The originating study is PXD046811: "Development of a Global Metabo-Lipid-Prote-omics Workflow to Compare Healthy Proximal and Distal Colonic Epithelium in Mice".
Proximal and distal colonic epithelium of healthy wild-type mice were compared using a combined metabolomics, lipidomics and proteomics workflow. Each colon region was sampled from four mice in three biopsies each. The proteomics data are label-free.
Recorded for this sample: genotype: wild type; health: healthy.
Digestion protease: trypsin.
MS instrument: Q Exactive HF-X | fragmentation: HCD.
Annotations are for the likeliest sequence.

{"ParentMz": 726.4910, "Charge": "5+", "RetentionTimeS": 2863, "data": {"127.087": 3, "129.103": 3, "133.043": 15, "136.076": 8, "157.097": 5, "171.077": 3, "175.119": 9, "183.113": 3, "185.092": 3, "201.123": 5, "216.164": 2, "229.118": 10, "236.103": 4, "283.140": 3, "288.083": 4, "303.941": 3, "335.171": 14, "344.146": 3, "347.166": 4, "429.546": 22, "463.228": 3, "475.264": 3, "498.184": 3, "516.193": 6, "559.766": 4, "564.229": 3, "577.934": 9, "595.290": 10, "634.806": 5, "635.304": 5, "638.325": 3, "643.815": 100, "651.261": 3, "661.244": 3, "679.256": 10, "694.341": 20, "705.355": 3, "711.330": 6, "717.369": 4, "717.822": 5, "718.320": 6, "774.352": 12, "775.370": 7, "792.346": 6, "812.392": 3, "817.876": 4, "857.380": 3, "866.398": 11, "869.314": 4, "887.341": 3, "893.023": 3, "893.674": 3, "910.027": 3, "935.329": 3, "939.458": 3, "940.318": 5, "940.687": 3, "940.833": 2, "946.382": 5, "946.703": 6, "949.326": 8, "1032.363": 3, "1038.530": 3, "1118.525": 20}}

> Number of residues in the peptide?
It contains 31 residues.

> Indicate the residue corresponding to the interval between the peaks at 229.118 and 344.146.
Observed 115.028, residue mass 115.027, matched to aspartate (D).

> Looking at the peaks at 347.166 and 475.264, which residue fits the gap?
Between the peaks lies a gap of 128.098, matching lysine (K), for which the residue mass is 128.095.

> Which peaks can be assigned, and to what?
{"133.04": "C(cam) immonium", "136.08": "Y immonium", "157.10": "int. PS-28", "175.12": "y1", "185.09": "int. PS", "201.12": "a2", "229.12": "b2", "283.14": "int. PGQ", "288.08": "int. DDG", "344.15": "b3", "347.17": "y3", "429.55": "y11(3+)", "463.23": "y12(3+)", "475.26": "y4", "498.18": "b5-18", "516.19": "b5", "577.93": "y15(3+)", "595.29": "y10(2+)", "634.81": "y11-18(2+)", "635.30": "y11-17(2+)", "638.33": "y5", "643.82": "y11(2+)", "651.26": "a6", "661.24": "b6-18", "679.26": "b6", "694.34": "y12(2+)", "774.35": "y13(2+)", "792.35": "b7", "817.88": "y14(2+)", "866.40": "y15(2+)", "869.31": "b15(2+)", "893.02": "y23(3+)", "940.32": "b16-18(2+)", "949.33": "b16(2+)", "1032.36": "b18-18(2+)"}

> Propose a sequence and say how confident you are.
LDDGDYLC(cam)DDGC(cam)HNSC(cam)PSC(cam)TPGQTQHYKGDR (confidence 99%)

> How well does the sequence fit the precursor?
With a calculated m/z of 726.4902, the error comes to +1.2 ppm.

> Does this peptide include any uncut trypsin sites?
Cleavage did not occur after K28; the total is 1.